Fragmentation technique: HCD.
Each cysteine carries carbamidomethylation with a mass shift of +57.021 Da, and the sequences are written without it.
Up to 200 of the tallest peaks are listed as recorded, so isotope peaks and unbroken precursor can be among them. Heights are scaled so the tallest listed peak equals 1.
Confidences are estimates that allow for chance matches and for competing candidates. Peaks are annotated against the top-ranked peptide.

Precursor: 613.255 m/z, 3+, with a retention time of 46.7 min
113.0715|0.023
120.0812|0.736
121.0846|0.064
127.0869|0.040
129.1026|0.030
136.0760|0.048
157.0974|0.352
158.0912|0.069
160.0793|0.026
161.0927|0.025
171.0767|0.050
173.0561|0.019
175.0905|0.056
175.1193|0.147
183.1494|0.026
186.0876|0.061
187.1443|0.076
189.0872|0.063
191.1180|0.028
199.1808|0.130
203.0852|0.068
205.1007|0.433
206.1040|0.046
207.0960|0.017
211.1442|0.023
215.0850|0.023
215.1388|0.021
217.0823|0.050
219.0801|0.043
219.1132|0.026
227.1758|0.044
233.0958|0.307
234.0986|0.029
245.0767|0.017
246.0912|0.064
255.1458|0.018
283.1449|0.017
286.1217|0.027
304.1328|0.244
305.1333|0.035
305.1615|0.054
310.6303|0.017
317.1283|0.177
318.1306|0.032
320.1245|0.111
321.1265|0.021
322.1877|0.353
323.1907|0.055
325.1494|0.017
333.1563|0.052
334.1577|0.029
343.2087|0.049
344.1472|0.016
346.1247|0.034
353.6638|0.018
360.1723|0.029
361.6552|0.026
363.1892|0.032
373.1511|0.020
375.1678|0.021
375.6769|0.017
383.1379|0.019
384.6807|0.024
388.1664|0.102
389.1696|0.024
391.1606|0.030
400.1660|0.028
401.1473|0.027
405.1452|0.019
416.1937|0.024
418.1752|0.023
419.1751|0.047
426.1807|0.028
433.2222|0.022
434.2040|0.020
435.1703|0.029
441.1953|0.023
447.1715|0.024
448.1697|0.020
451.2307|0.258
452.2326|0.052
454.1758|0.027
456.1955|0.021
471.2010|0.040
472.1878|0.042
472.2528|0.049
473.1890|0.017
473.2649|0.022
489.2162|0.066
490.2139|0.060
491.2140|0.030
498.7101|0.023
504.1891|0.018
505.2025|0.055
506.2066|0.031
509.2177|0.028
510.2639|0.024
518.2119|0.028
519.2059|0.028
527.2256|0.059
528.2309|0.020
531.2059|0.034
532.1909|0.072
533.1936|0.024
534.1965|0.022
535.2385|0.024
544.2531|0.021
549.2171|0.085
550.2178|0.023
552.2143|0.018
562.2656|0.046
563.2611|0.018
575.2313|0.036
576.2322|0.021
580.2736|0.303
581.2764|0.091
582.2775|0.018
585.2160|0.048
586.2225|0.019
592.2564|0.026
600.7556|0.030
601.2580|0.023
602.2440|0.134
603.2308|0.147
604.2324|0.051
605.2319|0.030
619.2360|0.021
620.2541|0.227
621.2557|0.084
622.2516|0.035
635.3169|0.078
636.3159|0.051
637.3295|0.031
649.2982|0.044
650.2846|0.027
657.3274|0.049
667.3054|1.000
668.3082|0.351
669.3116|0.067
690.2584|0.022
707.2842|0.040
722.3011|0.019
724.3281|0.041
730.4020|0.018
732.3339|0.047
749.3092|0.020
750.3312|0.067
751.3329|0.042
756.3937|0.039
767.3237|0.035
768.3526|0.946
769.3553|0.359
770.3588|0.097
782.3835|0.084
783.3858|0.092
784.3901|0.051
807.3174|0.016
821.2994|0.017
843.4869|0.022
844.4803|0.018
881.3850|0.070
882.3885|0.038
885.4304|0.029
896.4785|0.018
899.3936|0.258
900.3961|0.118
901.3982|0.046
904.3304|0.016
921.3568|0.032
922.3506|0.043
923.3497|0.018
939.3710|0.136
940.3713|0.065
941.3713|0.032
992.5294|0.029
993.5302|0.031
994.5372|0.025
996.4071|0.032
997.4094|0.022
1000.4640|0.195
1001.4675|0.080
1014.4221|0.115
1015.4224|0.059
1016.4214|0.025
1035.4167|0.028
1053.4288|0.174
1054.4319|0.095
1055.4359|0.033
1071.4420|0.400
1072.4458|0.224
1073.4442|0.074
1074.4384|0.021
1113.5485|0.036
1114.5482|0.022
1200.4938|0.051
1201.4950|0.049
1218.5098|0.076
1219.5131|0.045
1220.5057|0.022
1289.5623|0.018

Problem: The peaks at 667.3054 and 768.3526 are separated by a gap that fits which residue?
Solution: Taking the difference yields 101.0472, in agreement with threonine (T), residue mass 101.0477.

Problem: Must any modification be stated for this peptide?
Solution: No, none to report.

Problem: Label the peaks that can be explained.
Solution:
- 120.0812: immonium F
- 121.0846: immonium F M+1
- 158.0912: y1-NH3
- 161.0927: int TS-CO
- 171.0767: int TS-H2O
- 173.0561: int GD
- 175.0905: int MA-CO
- 175.1193: y1
- 186.0876: int NA
- 189.0872: int TS
- 191.1180: int AF-CO
- 203.0852: int MA
- 205.1007: a2
- 206.1040: a2 M+1
- 215.0850: b2-H2O
- 217.0823: int SE
- 219.1132: int AF
- 233.0958: b2
- 234.0986: b2 M+1
- 246.0912: int MN
- 286.1217: b3-H2O
- 304.1328: b3
- 305.1333: b3 M+1
- 305.1615: y2-NH3
- 317.1283: int AMN
- 318.1306: int TSE
- 320.1245: int FGD
- 321.1265: int FGD M+1
- 322.1877: y2
- 323.1907: y2 M+1
- 325.1494: y5-H2O^2
- 333.1563: int NAF
- 346.1247: int SEE
- 375.6769: y6-H2O^2
- 384.6807: y6^2
- 388.1664: int AMNA
- 389.1696: int AMNA M+1
- 391.1606: int AFGD
- 405.1452: int GDMT
- 433.2222: y3-H2O
- 434.2040: y3-NH3
- 435.1703: b4
- 441.1953: y7-H2O^2
- 447.1715: int TSEE
- 448.1697: int MAMN
- 451.2307: y3
- 452.2326: y3 M+1
- 498.7101: y8-H2O^2
- 531.2059: b5-H2O
- 532.1909: b5-NH3
- 533.1936: b5-NH3 M+1
- 549.2171: b5
- 550.2178: b5 M+1
- 562.2656: y4-H2O
- 580.2736: y4
- 581.2764: y4 M+1
- 582.2775: y4 M+2
- 592.2564: a6
- 600.7556: y10-H2O^2
- 601.2580: y10-H2O^2 M+1
- 602.2440: b6-H2O
- 603.2308: b6-NH3
- 604.2324: b6-NH3 M+1
- 605.2319: b6-NH3 M+2
- 620.2541: b6
- 621.2557: b6 M+1
- 649.2982: y5-H2O
- 650.2846: y5-NH3
- 667.3054: y5
- 668.3082: y5 M+1
- 669.3116: y5 M+2
- 749.3092: b7-H2O
- 767.3237: b7
- 768.3526: y6
- 769.3553: y6 M+1
- 770.3588: y6 M+2
- 807.3174: b8-NH3
- 881.3850: y7-H2O
- 882.3885: y7-H2O M+1
- 899.3936: y7
- 900.3961: y7 M+1
- 901.3982: y7 M+2
- 921.3568: b9-H2O
- 922.3506: b9-NH3
- 923.3497: b9-NH3 M+1
- 939.3710: b9
- 940.3713: b9 M+1
- 941.3713: b9 M+2
- 996.4071: y8-H2O
- 997.4094: y8-H2O M+1
- 1014.4221: y8
- 1015.4224: y8 M+1
- 1016.4214: y8 M+2
- 1053.4288: y9-H2O
- 1054.4319: y9-H2O M+1
- 1055.4359: y9-H2O M+2
- 1071.4420: y9
- 1072.4458: y9 M+1
- 1073.4442: y9 M+2
- 1074.4384: y9 M+3
- 1200.4938: y10-H2O
- 1201.4950: y10-H2O M+1
- 1218.5098: y10
- 1219.5131: y10 M+1
- 1220.5057: y10 M+2

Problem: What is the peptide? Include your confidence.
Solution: TMAMNAFGDMTSEEFR
Est. probability: 0.99

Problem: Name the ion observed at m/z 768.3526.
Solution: Ion: y6. m/z: 768.3526. Corresponds to the last 6 residues (TSEEFR), charge 1+.

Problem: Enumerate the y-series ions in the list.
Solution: y1, y2, y3, y4, y5, y6, y7, y8, y9 and y10.

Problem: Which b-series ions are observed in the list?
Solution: b2, b3, b4, b5, b6, b7 and b9.